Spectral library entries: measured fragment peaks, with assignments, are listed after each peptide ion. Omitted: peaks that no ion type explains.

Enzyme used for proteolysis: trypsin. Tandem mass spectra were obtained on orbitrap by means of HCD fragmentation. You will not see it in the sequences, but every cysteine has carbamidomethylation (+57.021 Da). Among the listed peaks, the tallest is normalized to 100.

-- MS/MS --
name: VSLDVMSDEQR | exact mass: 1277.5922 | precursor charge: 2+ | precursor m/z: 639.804
159.112 (54) (a2)
173.129 (15) (internal-SL-CO)
175.119 (59) (y1)
187.107 (70) (b2)
201.124 (9) (internal-SL)
215.101 (10) (internal-DV)
229.118 (29) (internal-LD)
282.180 (12) (b3-H2O)
303.177 (24) (y2)
316.150 (44) (internal-SLD)
415.218 (36) (b4)
432.219 (15) (y3)
634.279 (56) (y5)
765.318 (100) (y6)
864.385 (49) (y7)
979.415 (78) (y8)
1092.488 (30) (y9)
1179.521 (12) (y10)
Estimated probability: 0.99